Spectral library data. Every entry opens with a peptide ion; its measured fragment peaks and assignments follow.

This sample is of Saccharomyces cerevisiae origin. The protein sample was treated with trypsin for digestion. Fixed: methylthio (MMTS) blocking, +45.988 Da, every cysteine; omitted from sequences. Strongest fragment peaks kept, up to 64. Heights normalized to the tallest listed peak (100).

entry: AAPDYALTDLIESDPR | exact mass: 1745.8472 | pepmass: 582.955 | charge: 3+
- 101.07|2
- 102.06|4 Imm-E
- 110.07|5
- 115.09|11 a2+
- 120.08|15
- 129.10|6
- 130.09|2
- 133.09|6
- 136.08|4 Imm-Y
- 143.08|10 b2+
- 147.11|5
- 159.09|2
- 175.12|8 y1+
- 177.11|3
- 187.15|5 int(LT-CO)
- 191.09|4
- 199.18|5 int(LI-CO)
- 201.12|3
- 213.09|6 int(PD)
- 215.14|8 int(LT)
- 217.08|3 int(TD)
- 219.08|3
- 227.18|2 int(LI)
- 243.14|4 int(IE)
- 255.15|4 y2-NH3+
- 272.17|100 y2+
- 284.16|2
- 330.17|2 int(LTD)
- 376.15|6 int(PDY)
- 401.19|2
- 447.19|9 int(APDY)
- 473.22|2
- 474.23|7 y4+
- 524.24|2
- 532.28|2
- 533.30|2
- 560.27|7 int(PDYAL)
- 585.26|2 y5-H2O+
- 589.27|6 b6+
- 603.28|25 y5+
- 605.36|4
- 638.32|2
- 643.31|3
- 661.32|3 int(PDYALT)
- 670.33|2
- 676.36|2
- 702.35|3 b7+
- 704.41|4
- 716.36|13 y6+
- 740.33|2
- 758.34|3
- 776.35|21
- 829.44|2 y7+
- 849.44|4
- 865.43|3
- 871.42|2
- 889.44|6
- 918.42|3 b9+
- 922.48|3
- 938.51|3
- 944.47|4 y8+
- 948.52|2
- 1031.51|2 b10+
- 1045.52|3 y9+
Est. probability: 0.99